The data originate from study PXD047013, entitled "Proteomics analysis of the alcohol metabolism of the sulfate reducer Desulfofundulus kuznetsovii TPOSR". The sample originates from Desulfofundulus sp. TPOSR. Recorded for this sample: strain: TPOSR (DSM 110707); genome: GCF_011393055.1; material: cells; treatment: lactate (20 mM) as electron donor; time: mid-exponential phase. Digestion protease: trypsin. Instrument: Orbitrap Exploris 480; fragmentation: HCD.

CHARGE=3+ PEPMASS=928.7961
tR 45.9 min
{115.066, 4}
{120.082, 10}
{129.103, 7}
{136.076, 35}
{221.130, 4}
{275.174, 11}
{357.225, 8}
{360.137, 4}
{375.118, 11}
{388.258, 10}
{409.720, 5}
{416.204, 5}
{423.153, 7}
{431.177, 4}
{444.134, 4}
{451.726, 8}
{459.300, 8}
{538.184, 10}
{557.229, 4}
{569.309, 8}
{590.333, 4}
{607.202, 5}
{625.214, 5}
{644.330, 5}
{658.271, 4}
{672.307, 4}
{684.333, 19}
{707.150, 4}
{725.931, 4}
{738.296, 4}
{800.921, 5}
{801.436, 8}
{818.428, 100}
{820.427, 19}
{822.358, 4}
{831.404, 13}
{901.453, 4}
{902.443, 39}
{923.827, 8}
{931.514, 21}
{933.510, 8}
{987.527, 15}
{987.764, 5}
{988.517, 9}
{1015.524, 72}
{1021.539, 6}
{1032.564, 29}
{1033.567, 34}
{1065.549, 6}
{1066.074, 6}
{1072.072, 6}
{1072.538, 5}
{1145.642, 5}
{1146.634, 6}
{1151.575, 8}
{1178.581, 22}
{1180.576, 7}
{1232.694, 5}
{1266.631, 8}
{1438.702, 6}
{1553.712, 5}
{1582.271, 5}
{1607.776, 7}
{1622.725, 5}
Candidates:
1) RSLPDDFAIYSGDDSLTLPMMALGAK, almost certain, 99%
PTMs: none | Chemical formula: C122H194N30O40S2 | Calculated mass: 2783.3510 Da | Intensity explained: 71% | Cleavages seen: 16 of 25 | Observed mass: 2783.366 Da
What each peak is:
| m/z | ion |
|---|---|
| 818.428 | y8 |
| 1015.524 | b9 |
| 902.443 | b8 |
| 136.076 | imm(Y) |
| 1033.567 | y10 isotope |
| 1032.564 | y10 |
| 1178.581 | b10 |
| 931.514 | y9 |
| 684.333 | b6 |
| 987.527 | a9 |
| 831.404 | b7 |
| 275.174 | y3 |
| 375.118 | internal SGDD |
| 388.258 | y4 |
| 120.082 | imm(F) |
| 357.225 | b3 |
| 569.309 | b5 |
| 451.726 | b8++ |
| 459.300 | y5 |
| 129.103 | y1-H2O |
| 423.153 | internal YSGD |
| 1232.694 | y12 |
| 409.720 | y8++ |
| 1145.642 | y11 |
| 1622.725 | b15-NH3 |
| 416.204 | b7++ |
| 590.333 | y6 |
| 431.177 | internal DDSL |